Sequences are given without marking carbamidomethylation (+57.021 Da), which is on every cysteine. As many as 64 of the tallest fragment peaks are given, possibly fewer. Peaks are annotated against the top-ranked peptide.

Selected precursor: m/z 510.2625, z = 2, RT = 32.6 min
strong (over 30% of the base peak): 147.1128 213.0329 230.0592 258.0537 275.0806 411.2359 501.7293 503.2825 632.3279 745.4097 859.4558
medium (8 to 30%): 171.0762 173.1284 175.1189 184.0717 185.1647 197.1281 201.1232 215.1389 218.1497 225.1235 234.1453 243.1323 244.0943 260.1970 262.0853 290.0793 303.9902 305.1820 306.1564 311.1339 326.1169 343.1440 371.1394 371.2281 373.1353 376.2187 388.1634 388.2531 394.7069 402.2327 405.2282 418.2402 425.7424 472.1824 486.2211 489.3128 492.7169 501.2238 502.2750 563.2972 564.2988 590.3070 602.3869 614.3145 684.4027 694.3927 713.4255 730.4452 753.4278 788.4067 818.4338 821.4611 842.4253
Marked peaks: {"147.1128": "y1 +K", "218.1497": "y2 +A", "305.1820": "y3 +S", "376.2187": "y4 +A", "602.3869": "y6 +LL", "730.4452": "y7 +Q", "290.0793": "b2 +CE", "201.1232": "y2-NH3", "713.4255": "y7-NH3", "262.0853": "a2"}
Best candidate: CEQLLASAK (prob. 0.90)
Elemental formula: C42H74N12O15S; Organism: Bos taurus; Neutral mass: 1018.510 Da; Order taken from the database: C1-E2

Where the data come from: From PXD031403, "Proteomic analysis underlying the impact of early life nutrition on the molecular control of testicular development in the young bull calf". The sample under study is from Bos taurus. Conditions of this sample: material: testes parenchyma. The sample was digested using trypsin. How were the spectra acquired? On Q Exactive, using HCD.